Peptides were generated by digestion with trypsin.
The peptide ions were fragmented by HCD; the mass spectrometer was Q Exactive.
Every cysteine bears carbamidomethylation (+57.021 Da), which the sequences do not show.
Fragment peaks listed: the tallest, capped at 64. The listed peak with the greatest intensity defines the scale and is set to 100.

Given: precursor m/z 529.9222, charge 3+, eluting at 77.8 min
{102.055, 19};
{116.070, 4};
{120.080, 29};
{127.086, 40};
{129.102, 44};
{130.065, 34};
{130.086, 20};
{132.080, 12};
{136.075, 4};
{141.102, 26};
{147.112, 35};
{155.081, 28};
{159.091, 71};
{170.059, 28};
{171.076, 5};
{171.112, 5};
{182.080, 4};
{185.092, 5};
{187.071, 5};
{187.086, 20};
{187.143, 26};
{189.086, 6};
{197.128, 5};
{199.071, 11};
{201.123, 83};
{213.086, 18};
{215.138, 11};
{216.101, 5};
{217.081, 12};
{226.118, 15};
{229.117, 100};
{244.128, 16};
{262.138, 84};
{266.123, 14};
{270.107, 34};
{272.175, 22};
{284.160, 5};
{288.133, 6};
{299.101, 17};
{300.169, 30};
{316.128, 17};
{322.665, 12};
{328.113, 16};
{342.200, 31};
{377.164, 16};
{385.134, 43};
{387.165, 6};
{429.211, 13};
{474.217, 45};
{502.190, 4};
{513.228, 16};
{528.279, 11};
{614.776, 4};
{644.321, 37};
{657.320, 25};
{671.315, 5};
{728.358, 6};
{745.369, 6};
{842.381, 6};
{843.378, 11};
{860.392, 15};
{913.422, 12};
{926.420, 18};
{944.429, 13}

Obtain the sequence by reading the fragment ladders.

The neutral mass is 1586.745 Da for the 3+ precursor at m/z 529.9222.

y series, C-terminal end first, starting from the mass of water plus a proton (19.018):
y1 147.112: +128.094 = K
y2 262.138: +115.026 = D
y3 377.164: +115.026 = D
y4 474.217: +97.053 = P
y6 644.321: +170.104 = a gap that could be A + V, or G + L/I
y7 745.369: +101.048 = T
y8 860.392: +115.023 = D
Taking the last y ion from MH+ leaves 727.36 = a stretch that the mass alone does not identify

b ions in order from the N-terminus, measured from a proton (1.007):
b2 229.117: +228.110 = a gap that could be D + L/I, or E + V, or M + P
b3 342.200: +113.083 = L/I
b4 528.279: +186.079 = W
b5 657.320: +129.041 = E
b6 728.358: +71.038 = A
b7 843.378: +115.020 = D
b8 944.429: +101.051 = T

These singly charged ions give only part of the sequence: <228.110>LWEADT<170.104>PDDK. I and L are not distinguished.

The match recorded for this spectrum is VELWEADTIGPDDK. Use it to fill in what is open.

228.110 = VE (calculated 228.111)
170.104 = IG (calculated 170.106)
Total: 1586.746 Da calculated, 1586.745 Da from the precursor.

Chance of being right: 0.99
Assigned peaks:
Imm-E: 102.055
int GP-CO: 127.086
y1-H2O+: 129.102
y1-NH3+: 130.086
y1+: 147.112
int GP: 155.081
Imm-W: 159.091
int IG: 171.112
int PD-CO: 185.092
int AD: 187.071
int TI-CO: 187.143
y3++: 189.086
int TI-H2O: 197.128
int DT-H2O: 199.071
a2+: 201.123
int PD: 213.086
int TI: 215.138
int DT: 217.081
b2+: 229.117
y2-H2O+: 244.128
y2+: 262.138
y5++: 266.123
int GPD: 270.107
int LW-CO: 272.175
int WE-CO: 288.133
int LW: 300.169
int WE: 316.128
y6++: 322.665
int PDD: 328.113
b3+: 342.200
y3+: 377.164
int GPDD: 385.134
int WEA: 387.165
int ELW: 429.211
y4+: 474.217
int WEAD: 502.190
y5-H2O+: 513.228
b4+: 528.279
y11-H2O++: 614.776
y6+: 644.321
b5+: 657.320
y12-H2O++: 671.315
b6+: 728.358
y7+: 745.369
y8-H2O+: 842.381
b7+: 843.378
y8+: 860.392
y9-H2O+: 913.422
b8-H2O+: 926.420
b8+: 944.429